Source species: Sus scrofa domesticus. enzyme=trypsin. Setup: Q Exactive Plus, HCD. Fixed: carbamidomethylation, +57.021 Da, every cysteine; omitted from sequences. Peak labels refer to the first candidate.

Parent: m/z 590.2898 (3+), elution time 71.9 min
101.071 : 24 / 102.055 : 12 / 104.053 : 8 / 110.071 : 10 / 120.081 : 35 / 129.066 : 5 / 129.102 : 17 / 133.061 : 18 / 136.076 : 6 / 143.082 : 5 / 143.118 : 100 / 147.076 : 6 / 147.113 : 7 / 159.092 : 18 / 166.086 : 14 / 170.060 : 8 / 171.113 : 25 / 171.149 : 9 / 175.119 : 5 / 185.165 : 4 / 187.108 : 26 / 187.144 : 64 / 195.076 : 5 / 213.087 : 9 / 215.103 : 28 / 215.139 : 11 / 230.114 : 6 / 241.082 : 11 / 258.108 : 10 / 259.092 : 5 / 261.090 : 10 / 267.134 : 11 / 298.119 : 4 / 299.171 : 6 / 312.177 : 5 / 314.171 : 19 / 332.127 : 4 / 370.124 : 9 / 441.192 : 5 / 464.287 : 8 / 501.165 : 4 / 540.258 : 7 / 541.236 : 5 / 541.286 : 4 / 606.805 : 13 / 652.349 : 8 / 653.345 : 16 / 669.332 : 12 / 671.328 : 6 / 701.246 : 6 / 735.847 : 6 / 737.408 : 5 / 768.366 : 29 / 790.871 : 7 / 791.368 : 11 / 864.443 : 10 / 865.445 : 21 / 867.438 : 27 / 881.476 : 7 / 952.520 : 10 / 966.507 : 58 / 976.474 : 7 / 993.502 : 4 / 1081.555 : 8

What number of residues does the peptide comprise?
Length: 16 residues.

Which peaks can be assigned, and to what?
133.061: y1; 541.236: y5; 669.332: y6; 881.476: y8; 952.520: y9; 1081.555: y10; 541.286: y10^2; 606.805: y11^2; 671.328: y12^2; 735.847: y13^2; 171.113: b2; 299.171: b3; 215.103: y2-17; 790.871: y14-18^2; 791.368: y14-17^2; 143.118: a2; 314.171: internal EAL; 332.127: internal MEA; 101.071: Imm-Q; 102.055: Imm-E; 104.053: Imm-M; 110.071: Imm-H

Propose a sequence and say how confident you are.
GIQEEMEALVKDHGVN, very high, 99%

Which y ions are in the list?
y1, y5, y6, y8, y9, y10, y11, y12 and y13.

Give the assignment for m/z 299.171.
You are looking at b3 at m/z 299.171, which corresponds to the first 3 residues (GIQ), charge 1+.

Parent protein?
Dihydropyrimidinase-related protein 2 (DPYSL2, F1RJT3), residues 252 to 267; number of other genes with the same peptide: 2.

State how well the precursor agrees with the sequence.
The calculated value is m/z 590.2893, and the resulting error is +0.8 ppm.